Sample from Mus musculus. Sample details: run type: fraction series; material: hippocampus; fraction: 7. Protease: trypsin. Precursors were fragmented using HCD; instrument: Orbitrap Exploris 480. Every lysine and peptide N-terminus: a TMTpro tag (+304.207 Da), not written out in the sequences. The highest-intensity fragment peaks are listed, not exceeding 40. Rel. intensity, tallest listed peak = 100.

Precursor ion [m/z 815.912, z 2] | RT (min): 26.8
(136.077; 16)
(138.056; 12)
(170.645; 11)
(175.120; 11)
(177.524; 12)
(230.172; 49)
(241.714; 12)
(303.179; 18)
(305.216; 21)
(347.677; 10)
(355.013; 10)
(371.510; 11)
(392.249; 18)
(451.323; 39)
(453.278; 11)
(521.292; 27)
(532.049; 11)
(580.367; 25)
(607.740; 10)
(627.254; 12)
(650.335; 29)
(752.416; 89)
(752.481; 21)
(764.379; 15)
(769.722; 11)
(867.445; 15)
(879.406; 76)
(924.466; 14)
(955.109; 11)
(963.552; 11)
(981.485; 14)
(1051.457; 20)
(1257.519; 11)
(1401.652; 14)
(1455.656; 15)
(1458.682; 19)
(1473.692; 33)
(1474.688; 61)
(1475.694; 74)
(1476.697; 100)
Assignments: 451.323 y1 +K, 580.367 y2 +E, 752.416 y4 +GD, 867.445 y5 +D, 924.466 y6 +G, 981.485 y7 +G, 392.249 b1 +S, 521.292 b2 +E, 650.335 b3 +E, 764.379 b5 +GG, 879.406 b6 +D, 1051.457 b8 +GD, 305.216 intact tag
Best hit: SEEGGDGDEK
Assignment confidence: firm
Bond coverage: 8 of 9 | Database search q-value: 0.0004 | Organism: Mus musculus | Observed mass: 1629.809 Da | Order not shown by the fragments: G7-D8